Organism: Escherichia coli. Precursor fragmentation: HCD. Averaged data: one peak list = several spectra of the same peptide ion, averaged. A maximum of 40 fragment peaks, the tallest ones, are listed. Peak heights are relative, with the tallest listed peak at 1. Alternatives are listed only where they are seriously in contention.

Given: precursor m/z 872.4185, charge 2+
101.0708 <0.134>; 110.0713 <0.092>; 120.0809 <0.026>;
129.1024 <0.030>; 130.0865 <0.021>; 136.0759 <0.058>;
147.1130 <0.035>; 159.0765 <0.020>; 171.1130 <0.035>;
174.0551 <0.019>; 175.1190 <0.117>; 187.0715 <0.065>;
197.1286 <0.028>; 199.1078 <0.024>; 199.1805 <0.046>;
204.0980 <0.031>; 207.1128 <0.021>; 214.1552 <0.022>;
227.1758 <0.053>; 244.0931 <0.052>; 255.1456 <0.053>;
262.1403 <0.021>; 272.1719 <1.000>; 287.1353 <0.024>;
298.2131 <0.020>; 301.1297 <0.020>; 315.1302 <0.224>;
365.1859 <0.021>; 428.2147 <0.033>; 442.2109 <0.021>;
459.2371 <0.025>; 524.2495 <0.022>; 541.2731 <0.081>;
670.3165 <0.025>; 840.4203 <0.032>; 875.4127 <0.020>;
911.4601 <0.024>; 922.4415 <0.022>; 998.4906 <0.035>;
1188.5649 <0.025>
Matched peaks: 175.1190 (y1), 272.1719 (y2), 541.2731 (y5), 670.3165 (y6), 840.4203 (y8), 911.4601 (y9), 998.4906 (y10), 1188.5649 (y11), 187.0715 (b2), 315.1302 (b3), 428.2147 (b4), 255.1456 (y2-NH3), 524.2495 (y5-NH3), 159.0765 (a2), 287.1353 (a3), 171.1130 (internal GI), 244.0931 (internal DQ), 101.0708 (Q immonium)
ID: ADQIQW[Trp->Kynurenin]SAGIEPGDPR
Est. probability: 99%
Organism: Escherichia coli